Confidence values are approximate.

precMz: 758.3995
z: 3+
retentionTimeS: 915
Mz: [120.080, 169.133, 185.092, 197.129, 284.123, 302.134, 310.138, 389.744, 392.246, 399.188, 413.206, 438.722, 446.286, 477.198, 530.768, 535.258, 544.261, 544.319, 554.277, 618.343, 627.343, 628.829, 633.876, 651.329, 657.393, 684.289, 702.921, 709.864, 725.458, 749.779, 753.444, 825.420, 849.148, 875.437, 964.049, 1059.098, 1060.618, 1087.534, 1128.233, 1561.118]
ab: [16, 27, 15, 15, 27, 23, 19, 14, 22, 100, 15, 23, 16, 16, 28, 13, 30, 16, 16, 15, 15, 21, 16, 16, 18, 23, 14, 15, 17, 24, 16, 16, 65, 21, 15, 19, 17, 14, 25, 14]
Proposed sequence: (+304.21)-SPEEGAETPVYLALLPPDA
Match confidence: highly likely, 90%
PTMs: a TMTpro tag on the N-terminus
Mass error: -1.4 ppm
Bonds covered: 5 of 18
Organism: Homo sapiens
Peaks accounted for:
ion	m/z
y3	302.13
y4	399.19
b1	392.25
b3	618.34
b6	875.44
y3-H2O	284.12
b8-H2O	1087.53
internal PPD	310.14
internal PVYLAL	657.39

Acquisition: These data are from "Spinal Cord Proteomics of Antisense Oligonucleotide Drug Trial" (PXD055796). The specimen is from Homo sapiens. Experimental condition: run type: fraction series; material: spinal cord tissue; extract: high-pH reversed-phase peptide fraction; fraction: 60. Digestion: trypsin. Fragmentation was carried out by HCD, with Orbitrap Astral as the instrument.